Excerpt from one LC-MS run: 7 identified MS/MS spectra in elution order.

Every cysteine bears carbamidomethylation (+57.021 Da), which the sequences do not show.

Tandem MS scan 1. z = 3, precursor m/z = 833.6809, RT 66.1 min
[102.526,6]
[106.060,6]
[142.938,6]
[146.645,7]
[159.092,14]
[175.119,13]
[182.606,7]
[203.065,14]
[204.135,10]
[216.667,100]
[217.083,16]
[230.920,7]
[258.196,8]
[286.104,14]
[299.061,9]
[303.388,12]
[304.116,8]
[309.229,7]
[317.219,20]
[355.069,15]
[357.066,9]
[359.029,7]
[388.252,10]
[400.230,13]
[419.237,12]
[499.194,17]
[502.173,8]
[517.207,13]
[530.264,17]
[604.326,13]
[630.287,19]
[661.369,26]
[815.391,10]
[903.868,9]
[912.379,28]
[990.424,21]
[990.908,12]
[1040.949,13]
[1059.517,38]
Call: SDTDTGVCSGTDEDPDDKNAPFR (strong, 90%)
Matched peaks:
175.119	y1
203.065	b2
286.104	b3-H2O
304.116	b3
419.237	y3
502.173	b5-H2O
530.264	y9++
604.326	y5
903.868	y16-NH3++
912.379	y16++
990.424	y18++
1040.949	y19++
1059.517	y9

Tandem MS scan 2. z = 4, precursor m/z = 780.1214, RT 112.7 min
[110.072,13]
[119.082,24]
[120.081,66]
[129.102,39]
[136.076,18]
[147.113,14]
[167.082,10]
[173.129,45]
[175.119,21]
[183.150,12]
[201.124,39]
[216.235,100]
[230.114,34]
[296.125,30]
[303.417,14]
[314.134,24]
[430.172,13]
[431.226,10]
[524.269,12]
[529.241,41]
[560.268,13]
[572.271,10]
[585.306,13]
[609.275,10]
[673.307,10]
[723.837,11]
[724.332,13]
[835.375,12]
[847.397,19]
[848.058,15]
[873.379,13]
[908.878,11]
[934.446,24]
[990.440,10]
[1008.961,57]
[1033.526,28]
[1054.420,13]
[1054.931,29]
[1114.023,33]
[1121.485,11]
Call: SLFTEPSEPLPEESKPVEMPFHHCHR (strong, 90%)
Matched peaks:
110.072	imm(H)
120.081	imm(F)
173.129	a2
175.119	y1
201.124	b2
296.125	EPS-H2O internal
314.134	EPS internal
431.226	b4-H2O
524.269	PSEPL internal
560.268	b5-H2O
609.275	y4
723.837	y11++
724.332	y11++ iso1
847.397	y21+++
990.440	y7
1008.961	y16++
1114.023	y18++
1121.485	y8

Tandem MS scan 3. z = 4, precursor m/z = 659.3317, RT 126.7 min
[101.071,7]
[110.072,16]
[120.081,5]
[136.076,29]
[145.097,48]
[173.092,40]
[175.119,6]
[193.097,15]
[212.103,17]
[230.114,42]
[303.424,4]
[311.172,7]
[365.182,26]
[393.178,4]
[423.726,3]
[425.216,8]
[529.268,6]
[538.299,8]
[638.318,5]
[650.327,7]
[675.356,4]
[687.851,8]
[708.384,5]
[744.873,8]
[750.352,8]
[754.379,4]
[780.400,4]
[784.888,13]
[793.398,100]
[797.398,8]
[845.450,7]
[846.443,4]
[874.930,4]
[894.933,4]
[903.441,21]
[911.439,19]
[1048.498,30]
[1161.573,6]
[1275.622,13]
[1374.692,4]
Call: NPYHNQIHAADVTQTVHCFLLR (strong, 90%)
Matched peaks:
101.071	imm(Q)
110.072	imm(H)
120.081	imm(F)
136.076	imm(Y)
175.119	y1
212.103	b2
708.384	y5
744.873	y12++
780.400	y13++
845.450	y6
Probable co-eluting peptide: TAGYPNVNIHNFTTSWR/3 at m/z 659.99, with b2 173.092, b3 230.114, b4 393.178, y5 650.327, y6 797.398, y7 911.439, y8 1048.498, y9 1161.573, y10 1275.622, y11 1374.692

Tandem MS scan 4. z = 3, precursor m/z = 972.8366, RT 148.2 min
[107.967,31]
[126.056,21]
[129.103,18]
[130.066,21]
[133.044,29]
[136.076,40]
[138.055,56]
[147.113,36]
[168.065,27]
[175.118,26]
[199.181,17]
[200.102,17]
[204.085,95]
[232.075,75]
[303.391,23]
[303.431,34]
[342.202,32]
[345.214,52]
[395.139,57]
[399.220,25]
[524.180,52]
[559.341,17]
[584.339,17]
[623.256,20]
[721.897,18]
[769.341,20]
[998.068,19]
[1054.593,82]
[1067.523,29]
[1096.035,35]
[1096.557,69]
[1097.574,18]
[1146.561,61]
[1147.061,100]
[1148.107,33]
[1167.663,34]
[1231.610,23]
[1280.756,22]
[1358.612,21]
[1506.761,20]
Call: CAYEVTQANGKWEVLIGSTHILTPTK (strong, 90%)
Matched peaks:
129.103	y1-H2O
133.044	a1
136.076	imm(Y)
147.113	y1
232.075	b2
342.202	EVL internal
345.214	y3
395.139	b3
524.180	b4
559.341	y5
584.339	y11++
623.256	b5
769.341	b13++
1054.593	y10
1167.663	y11
1280.756	y12

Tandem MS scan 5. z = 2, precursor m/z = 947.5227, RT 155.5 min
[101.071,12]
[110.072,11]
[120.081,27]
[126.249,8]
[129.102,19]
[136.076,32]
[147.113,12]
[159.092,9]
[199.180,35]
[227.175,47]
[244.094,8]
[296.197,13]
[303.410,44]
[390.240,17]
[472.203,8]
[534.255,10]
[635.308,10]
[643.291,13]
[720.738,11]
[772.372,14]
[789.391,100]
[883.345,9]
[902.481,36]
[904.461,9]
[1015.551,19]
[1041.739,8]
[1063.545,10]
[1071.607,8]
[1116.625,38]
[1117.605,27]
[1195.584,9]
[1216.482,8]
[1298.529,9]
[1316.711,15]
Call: LIYSTSITLLPMSNNVK (very strong, 99%)
Matched peaks:
129.102	y1-H2O
136.076	imm(Y)
147.113	y1
199.180	a2
227.175	b2
390.240	b3
643.291	PMSNNV internal
772.372	y7-NH3
789.391	y7
902.481	y8
1015.551	y9
1116.625	y10
1316.711	y12

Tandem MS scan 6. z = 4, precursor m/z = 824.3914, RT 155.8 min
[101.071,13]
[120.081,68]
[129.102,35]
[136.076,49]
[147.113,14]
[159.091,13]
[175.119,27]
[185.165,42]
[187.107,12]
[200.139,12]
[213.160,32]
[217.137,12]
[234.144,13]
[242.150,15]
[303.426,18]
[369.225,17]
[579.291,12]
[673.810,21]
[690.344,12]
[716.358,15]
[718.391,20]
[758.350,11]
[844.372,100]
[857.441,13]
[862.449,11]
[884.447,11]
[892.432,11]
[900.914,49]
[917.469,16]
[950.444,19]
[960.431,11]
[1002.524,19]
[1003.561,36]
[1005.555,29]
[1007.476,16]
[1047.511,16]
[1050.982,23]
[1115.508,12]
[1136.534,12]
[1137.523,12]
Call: VSQGLNGDLYFSNVLPEDTREDYICYAR (strong, 90%)
Matched peaks:
101.071	imm(Q)
120.081	imm(F)
136.076	imm(Y)
175.119	y1
185.165	VL-CO internal
187.107	b2
213.160	VL internal
673.810	y10++
844.372	y13++
884.447	b9
900.914	y14++
950.444	y15++
960.431	y7
1007.476	y16++
1047.511	b10
1050.982	y17++
1115.508	y18-H2O++

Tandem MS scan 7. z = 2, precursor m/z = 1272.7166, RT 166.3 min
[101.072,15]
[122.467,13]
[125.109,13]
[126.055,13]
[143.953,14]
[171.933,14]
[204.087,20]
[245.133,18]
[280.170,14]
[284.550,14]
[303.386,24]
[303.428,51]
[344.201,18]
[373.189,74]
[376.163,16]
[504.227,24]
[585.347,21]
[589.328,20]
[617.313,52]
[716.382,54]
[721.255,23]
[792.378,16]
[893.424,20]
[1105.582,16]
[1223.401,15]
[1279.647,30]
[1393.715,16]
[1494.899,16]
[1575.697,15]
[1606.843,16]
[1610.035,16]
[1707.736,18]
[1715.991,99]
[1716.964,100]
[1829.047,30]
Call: MLQMLVLPLIISSLVTGMAALDSK (strong, 90%)
Matched peaks:
101.072	imm(Q)
245.133	b2
344.201	MLV internal
373.189	b3
504.227	b4
617.313	b5
716.382	b6
792.378	y8
893.424	y9
1105.582	y11
1279.647	y13
1715.991	y17
1829.047	y18

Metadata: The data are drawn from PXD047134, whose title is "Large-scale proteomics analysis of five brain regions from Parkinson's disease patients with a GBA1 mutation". Organism: Homo sapiens. Conditions of this sample: material: brain tissue; clinical group: idiopathic Parkinson's disease. Protein cleavage by trypsin. Instrument and fragmentation method: Q Exactive HF, HCD.